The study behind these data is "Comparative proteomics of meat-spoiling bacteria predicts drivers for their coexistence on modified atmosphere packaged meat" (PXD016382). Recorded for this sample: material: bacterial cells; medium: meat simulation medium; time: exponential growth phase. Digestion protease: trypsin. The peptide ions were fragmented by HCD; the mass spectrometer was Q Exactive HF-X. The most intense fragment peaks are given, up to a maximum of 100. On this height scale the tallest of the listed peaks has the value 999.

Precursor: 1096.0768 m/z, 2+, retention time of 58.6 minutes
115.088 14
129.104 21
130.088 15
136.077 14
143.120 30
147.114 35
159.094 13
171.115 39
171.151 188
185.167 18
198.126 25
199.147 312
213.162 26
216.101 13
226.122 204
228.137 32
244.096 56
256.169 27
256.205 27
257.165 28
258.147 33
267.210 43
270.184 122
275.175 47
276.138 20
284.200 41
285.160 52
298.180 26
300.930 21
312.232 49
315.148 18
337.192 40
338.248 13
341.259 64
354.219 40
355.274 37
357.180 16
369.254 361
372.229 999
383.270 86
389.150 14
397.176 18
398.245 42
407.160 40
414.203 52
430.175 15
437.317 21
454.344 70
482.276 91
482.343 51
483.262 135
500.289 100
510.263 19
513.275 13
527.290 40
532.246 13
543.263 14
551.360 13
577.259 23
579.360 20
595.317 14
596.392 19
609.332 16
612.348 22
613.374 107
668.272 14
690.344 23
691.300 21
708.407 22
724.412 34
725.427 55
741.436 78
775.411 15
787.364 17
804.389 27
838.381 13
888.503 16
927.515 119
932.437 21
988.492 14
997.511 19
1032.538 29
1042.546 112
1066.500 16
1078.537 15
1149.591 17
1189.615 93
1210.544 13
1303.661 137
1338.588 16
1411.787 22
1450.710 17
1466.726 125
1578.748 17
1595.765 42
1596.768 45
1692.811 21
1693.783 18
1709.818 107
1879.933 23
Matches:
* VVIGINEYNFDWQLQPQK - confident
Mods: none; Elemental formula: C102H151N25O29; Theoretical neutral mass: 2190.1110 Da; Mass error: +12.8 ppm
Annotation:
m/z 147.11: y1+
m/z 275.18: y2+
m/z 372.23: y3+
m/z 500.29: y4+
m/z 613.37: y5+
m/z 741.44: y6+
m/z 927.52: y7+
m/z 1042.55: y8+
m/z 1189.62: y9+
m/z 1303.66: y10+
m/z 1466.73: y11+
m/z 1595.77: y12+
m/z 1709.82: y13+
m/z 1879.93: y15+
m/z 199.15: b2+
m/z 312.23: b3+
m/z 369.25: b4+
m/z 482.34: b5+
m/z 725.43: b7+
m/z 1450.71: b12+
m/z 129.10: y1-H2O+
m/z 130.09: y1-NH3+
m/z 257.17: y2-H2O+
m/z 258.15: y2-NH3+
m/z 354.22: y3-H2O+
m/z 482.28: y4-H2O+
m/z 483.26: y4-NH3+
m/z 724.41: y6-NH3+
m/z 988.49: y16-NH3++
m/z 579.36: b6-NH3+
m/z 708.41: b7-NH3+
m/z 171.15: a2+
m/z 341.26: a4+
m/z 454.34: a5+
m/z 143.12: internal IG-CO
m/z 171.12: internal IG
m/z 185.17: internal VI-CO
m/z 198.13: internal QP-CO
m/z 213.16: internal VI
m/z 216.10: internal NE-CO
m/z 226.12: internal QP
m/z 228.14: internal IN
m/z 244.10: internal NE
m/z 270.18: internal VIG
m/z 284.20: internal IGI
m/z 285.16: internal GIN
m/z 315.15: internal WQ
m/z 357.18: internal INE
m/z 383.27: internal VIGI
m/z 389.15: internal NEY-H2O
m/z 398.25: internal IGIN
m/z 407.16: internal NEY
m/z 414.20: internal GINE
m/z 430.18: internal DWQ
m/z 543.26: internal DWQL
m/z 136.08: imm(Y)
m/z 159.09: imm(W)
m/z 1596.77: y12+ iso1